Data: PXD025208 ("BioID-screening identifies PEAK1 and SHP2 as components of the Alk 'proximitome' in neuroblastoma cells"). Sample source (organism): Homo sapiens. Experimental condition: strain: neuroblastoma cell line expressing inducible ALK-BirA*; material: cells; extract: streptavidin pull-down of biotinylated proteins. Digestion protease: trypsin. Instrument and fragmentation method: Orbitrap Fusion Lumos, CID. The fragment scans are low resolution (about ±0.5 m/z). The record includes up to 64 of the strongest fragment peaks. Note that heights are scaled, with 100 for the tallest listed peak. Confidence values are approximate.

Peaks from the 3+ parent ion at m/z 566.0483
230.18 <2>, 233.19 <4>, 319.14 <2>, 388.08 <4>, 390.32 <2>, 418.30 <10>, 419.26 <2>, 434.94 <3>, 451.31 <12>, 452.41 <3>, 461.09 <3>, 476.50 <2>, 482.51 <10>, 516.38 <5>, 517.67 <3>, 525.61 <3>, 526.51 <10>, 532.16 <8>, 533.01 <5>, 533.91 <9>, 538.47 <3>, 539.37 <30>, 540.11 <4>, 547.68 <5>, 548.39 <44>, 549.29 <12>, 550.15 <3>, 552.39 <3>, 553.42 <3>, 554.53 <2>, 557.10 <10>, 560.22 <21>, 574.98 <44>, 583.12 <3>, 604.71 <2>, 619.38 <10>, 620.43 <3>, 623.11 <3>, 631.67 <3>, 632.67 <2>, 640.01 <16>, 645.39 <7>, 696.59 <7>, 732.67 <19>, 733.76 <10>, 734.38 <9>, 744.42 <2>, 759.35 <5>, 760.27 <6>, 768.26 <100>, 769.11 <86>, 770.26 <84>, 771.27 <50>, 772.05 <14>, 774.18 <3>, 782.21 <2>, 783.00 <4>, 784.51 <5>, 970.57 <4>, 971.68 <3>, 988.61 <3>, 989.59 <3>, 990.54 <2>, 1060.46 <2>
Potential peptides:
* (tmtpro)-LNIK(tmtpro)APK(tmtpro)	0.35
* (tmtpro)-LNLK(tmtpro)APK(tmtpro)	0.30
* (tmtpro)-INIK(tmtpro)APK(tmtpro)	0.30
Measured neutral mass: 1695.123 Da
Assigned peaks for the leading candidate: 451.31 y1 +K(tmtpro), 548.39 y2 +P, 619.38 y3 +A, 526.51 y4 2+ +K(tmtpro), 583.12 y5 2+ +I, 640.01 y6 2+ +N, 418.30 b1 +(tmtpro)-L, 645.39 b3 +NI, 539.37 b4 2+ +K(tmtpro), 574.98 b5 2+ +A, 390.32 a1, 560.22 parent-H2O 3+, 419.26 b1 M+1, 452.41 y1 M+1, 549.29 y2 M+1, 620.43 y3 M+1